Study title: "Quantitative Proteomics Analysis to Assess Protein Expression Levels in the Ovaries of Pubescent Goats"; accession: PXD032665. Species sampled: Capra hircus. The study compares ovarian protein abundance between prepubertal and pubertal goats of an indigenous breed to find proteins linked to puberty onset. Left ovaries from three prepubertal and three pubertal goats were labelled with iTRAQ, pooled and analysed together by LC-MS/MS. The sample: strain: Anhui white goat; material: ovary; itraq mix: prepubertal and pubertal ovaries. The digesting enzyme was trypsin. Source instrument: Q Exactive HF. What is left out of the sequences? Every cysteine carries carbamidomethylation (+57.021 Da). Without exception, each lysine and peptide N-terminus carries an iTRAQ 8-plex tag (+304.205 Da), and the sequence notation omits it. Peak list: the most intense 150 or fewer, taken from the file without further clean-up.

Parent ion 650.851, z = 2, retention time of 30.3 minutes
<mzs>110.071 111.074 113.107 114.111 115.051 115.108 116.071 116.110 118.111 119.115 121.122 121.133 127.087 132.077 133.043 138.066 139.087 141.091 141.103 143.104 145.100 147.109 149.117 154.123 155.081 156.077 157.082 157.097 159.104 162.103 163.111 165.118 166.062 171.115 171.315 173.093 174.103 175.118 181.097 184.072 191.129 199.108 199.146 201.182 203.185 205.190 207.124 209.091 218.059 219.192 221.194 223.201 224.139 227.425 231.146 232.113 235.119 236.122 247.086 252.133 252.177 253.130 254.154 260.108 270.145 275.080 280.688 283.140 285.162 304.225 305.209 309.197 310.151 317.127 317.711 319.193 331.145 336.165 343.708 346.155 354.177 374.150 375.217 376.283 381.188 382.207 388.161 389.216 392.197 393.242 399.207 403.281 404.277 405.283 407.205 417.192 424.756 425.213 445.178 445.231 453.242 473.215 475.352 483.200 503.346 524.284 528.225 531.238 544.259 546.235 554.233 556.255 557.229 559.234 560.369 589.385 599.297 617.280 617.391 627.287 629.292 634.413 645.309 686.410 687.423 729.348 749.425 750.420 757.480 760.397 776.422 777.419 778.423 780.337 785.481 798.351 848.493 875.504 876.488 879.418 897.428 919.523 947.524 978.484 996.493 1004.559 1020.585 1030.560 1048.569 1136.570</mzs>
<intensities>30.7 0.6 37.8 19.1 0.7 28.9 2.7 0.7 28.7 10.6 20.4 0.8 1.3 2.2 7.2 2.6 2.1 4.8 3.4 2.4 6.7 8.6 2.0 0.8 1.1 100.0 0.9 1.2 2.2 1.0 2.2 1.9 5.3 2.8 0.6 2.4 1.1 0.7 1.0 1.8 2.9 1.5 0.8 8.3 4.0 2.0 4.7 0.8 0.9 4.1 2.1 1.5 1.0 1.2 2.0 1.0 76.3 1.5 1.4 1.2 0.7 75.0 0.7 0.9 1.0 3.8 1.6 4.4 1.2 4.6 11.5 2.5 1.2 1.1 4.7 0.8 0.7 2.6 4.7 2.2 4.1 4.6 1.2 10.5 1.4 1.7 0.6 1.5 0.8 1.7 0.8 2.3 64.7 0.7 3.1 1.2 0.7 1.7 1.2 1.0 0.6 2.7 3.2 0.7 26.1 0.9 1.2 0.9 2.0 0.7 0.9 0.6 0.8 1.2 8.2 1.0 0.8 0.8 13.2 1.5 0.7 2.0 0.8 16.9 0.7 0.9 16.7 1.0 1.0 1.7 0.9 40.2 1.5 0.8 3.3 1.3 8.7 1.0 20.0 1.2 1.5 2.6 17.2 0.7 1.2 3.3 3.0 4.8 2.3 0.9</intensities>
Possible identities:
  VVGGCVATPH (0.99)
PTMs: only the fixed ones
Formula: C49[13C]7H93N16[15N]O16S
Calculated mass: 1299.6912 Da
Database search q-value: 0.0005
From protein: Plasminogen (PLG, A0A452E7A0)
Order not shown by the fragments: none
Peaks accounted for: 110.071 is imm(H); 111.074 is imm(H) 13C; 113.107 is reporter ion; 114.111 is reporter ion; 115.051 is internal GG; 115.108 is reporter ion; 116.110 is reporter ion; 118.111 is reporter ion; 119.115 is reporter ion; 121.122 is reporter ion; 133.043 is imm(C(cam)); 138.066 is y1-H2O; 155.081 is internal AT-H2O; 156.077 is y1; 157.082 is y1 13C; 157.097 is internal VG; 173.093 is internal AT; 181.097 is internal TP-H2O; 199.108 is internal TP; 218.059 is internal GC; 235.119 is y2-H2O; 236.122 is y2-H2O 13C; 252.133 is internal ATP-H2O; 253.130 is y2; 270.145 is internal ATP; 275.080 is internal GGC; 305.209 is tag ion; 317.127 is internal GCV; 331.145 is internal CVA; 336.165 is y3-H2O; 354.177 is y3; 374.150 is internal VGGC; 376.283 is a1; 388.161 is internal GCVA; 404.277 is b1; 405.283 is b1 13C; 407.205 is y4-H2O; 425.213 is y4; 475.352 is a2; 503.346 is b2; 524.284 is y5; 560.369 is b3; 617.391 is b4; 749.425 is a5; 777.419 is b5; 778.423 is b5 13C; 780.337 is y8-H2O; 798.351 is y8; 848.493 is a6; 876.488 is b6; 879.418 is y9-H2O; 897.428 is y9; 947.524 is b7; 1030.560 is b8-H2O; 1048.569 is b8